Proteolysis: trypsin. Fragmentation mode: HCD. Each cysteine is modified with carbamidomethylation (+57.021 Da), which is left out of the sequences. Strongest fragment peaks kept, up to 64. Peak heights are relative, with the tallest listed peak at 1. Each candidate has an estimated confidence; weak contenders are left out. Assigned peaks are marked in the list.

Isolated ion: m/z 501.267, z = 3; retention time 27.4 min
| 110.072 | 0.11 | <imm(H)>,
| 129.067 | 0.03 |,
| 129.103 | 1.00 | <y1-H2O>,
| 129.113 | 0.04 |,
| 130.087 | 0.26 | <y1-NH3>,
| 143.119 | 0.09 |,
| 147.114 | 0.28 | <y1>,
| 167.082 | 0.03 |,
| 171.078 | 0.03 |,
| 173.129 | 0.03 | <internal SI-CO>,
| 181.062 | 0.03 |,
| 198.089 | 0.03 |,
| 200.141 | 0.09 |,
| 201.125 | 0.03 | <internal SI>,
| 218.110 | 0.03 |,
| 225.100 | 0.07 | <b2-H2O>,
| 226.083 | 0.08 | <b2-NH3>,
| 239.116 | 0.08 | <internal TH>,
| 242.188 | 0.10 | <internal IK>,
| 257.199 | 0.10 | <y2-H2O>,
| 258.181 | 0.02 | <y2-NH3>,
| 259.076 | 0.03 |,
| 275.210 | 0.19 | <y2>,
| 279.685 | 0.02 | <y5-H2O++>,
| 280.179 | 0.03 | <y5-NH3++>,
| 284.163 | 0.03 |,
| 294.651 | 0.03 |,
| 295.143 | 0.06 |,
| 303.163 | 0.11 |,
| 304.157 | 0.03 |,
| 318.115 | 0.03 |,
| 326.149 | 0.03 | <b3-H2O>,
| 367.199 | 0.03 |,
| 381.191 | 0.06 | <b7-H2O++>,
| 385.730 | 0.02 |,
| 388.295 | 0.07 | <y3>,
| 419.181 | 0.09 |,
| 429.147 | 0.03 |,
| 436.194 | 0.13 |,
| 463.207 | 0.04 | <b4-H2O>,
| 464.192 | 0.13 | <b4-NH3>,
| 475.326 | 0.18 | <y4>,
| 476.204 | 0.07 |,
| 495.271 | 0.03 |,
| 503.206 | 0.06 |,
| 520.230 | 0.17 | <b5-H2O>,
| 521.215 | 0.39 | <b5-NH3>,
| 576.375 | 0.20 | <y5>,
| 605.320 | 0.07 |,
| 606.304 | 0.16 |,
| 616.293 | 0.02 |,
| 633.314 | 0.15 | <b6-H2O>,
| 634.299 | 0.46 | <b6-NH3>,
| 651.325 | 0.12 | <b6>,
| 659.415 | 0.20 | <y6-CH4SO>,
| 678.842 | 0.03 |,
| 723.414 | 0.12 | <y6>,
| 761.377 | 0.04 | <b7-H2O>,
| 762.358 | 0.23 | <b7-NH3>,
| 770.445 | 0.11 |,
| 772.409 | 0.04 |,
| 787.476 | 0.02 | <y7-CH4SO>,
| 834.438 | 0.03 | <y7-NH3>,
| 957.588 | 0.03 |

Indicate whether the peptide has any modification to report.
Yes. What should be reported: oxidation on M8.

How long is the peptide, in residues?
13 residues in total.

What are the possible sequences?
{"QNTHGIQM(ox)TSIKK": 0.99}

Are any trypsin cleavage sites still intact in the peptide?
1 left uncut: after K12.

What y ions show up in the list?
y1, y2, y3, y4, y5 and y6.

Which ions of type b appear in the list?
b6.

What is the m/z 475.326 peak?
m/z 475.326 represents y4, namely the last 4 residues (SIKK), charge 1+.